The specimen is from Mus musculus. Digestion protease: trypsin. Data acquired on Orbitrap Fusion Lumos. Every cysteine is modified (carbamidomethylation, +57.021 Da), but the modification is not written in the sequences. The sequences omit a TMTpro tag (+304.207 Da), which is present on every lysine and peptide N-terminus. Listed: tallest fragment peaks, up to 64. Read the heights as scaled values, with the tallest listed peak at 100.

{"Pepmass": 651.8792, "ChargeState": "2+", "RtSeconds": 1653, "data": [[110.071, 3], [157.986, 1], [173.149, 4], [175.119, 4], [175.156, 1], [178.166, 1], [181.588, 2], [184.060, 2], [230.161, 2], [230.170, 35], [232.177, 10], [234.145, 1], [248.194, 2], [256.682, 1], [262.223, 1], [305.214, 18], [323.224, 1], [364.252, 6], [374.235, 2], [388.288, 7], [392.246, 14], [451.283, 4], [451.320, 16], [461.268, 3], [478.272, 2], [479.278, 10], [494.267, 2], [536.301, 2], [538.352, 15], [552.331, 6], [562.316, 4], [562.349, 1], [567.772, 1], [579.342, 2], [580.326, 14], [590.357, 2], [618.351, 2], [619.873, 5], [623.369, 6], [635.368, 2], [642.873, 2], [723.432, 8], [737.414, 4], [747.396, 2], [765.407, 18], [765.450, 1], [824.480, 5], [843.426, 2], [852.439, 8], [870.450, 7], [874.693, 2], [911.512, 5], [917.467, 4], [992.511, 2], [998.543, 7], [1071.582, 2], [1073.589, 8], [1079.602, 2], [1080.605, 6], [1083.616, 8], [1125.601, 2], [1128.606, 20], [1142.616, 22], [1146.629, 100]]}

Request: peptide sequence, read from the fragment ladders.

The precursor at m/z 651.8792 with charge 2+ has a neutral mass of 1301.744 Da.

y series, C-terminal residue first, counted from water plus a proton (19.018):
y1 451.320: +432.302 = K(+304.21)
y2 538.352: +87.032 = S
y4 723.432: +185.080 = maybe A + N, or G + Q; order not shown
y5 824.480: +101.048 = T
y6 911.512: +87.032 = S
Last y ion to MH+: 391.24 = S with the terminal +304.21

With a proton (1.007) as the starting point, the b ladder from the N-terminus reads:
b1 392.246: +391.239 = S with the terminal +304.21
b2 479.278: +87.032 = S
b3 580.326: +101.048 = T
b5 765.407: +185.081 = maybe A + N, or G + Q; order not shown
b6 852.439: +87.032 = S
Remainder from the last b ion to MH+ minus water: 432.30 = K(+304.21)

These steps get as far as SST(185.081 Da)SK, leaving the gaps open.

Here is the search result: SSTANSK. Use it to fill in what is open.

185.081 Da is AN, whose residues add up to 185.080.
The whole peptide comes to 1301.744 Da, against 1301.744 measured.

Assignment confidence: 99%
Labelled peaks:
m/z 765.407: b5
m/z 305.214: intact tag
m/z 451.320: y1
m/z 538.352: y2
m/z 392.246: b1
m/z 580.326: b3
m/z 479.278: b2
m/z 723.432: y4
m/z 852.439: b6
m/z 364.252: a1
m/z 552.331: a3
m/z 911.512: y6
m/z 824.480: y5
m/z 562.316: b3-H2O
m/z 737.414: a5
m/z 451.283: a2
m/z 461.268: b2-H2O
m/z 747.396: b5-H2O
m/z 642.873: precursor-H2O++
m/z 635.368: y3-NH3